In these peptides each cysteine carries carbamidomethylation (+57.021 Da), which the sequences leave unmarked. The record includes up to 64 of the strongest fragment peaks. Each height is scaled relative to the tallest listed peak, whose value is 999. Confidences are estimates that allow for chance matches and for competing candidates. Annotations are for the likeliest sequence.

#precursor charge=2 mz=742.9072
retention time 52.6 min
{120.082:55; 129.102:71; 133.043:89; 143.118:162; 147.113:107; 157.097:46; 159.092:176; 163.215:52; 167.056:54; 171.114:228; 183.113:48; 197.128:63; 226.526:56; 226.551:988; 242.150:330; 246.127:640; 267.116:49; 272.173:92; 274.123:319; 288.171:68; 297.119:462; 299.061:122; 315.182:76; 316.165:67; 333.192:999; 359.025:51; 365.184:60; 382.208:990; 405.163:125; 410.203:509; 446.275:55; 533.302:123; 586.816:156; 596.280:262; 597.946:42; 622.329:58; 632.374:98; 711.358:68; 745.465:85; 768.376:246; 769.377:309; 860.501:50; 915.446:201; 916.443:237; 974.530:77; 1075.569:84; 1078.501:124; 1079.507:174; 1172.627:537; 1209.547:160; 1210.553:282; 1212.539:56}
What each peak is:
* 333.192 = y3
* 1172.627 = y11
* 242.150 = b3
* 171.114 = b2
* 143.118 = a2
* 586.816 = y11^2
* 533.302 = y5
* 632.374 = y6
* 745.465 = y7
* 1075.569 = y10
* 974.530 = y9
* 315.182 = y3-H2O
* 316.165 = y3-NH3
* 622.329 = y12^2
Peptide call: AVAAPTNDLVLSASR
Confidence in the match: 0.98
Formula: C63H109N19O22
Error: +0.3 ppm
Matched intensity: 29%
Cleavages seen: 9 of 14
Neutral mass: 1483.800 Da
Probable co-eluting peptide: CIMYFGPNNNPR, charge 2, m/z 741.83; its peaks: y2 272.173, b2 274.123, b3 405.163, y6 711.358, y7 768.376, y8 915.446, y9 1078.501, y10 1209.547

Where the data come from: Source species: Fomitopsis pinicola. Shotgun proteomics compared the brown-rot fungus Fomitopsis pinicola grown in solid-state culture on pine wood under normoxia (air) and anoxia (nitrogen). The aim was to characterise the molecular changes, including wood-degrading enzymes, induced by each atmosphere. Digest: trypsin. Mass spectrometer: Orbitrap Exploris 480.